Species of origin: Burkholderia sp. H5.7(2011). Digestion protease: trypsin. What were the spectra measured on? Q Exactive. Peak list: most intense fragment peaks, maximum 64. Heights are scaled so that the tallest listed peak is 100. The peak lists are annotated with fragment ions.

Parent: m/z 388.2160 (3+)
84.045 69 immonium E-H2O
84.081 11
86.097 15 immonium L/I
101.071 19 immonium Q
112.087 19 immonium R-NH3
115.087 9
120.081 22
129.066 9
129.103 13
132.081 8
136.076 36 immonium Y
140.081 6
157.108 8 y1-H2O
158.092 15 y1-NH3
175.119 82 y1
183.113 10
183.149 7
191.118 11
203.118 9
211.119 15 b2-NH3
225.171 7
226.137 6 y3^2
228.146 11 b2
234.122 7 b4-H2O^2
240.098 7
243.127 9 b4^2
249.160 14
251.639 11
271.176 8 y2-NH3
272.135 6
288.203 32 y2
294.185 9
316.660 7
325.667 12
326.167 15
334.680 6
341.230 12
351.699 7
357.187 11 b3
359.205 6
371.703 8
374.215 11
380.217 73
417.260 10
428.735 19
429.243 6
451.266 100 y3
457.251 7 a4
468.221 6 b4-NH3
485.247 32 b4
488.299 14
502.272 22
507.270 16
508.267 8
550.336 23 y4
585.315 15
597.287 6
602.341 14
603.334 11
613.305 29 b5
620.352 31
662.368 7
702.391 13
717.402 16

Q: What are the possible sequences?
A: AREQQVYLR, 0.99

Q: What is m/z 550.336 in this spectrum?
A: The peak at m/z 550.336 is assigned to y4, which represents the last 4 residues (VYLR), charge 1+.

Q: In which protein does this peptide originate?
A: Large ribosomal subunit protein uL10 (rplJ, A0AB74D499, Burkholderia ubonensis), residues 45 to 53; number of other genes with the same peptide: 1.

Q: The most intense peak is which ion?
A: That's y3 at m/z 451.266, in other words the last 3 residues (YLR), charge 1+.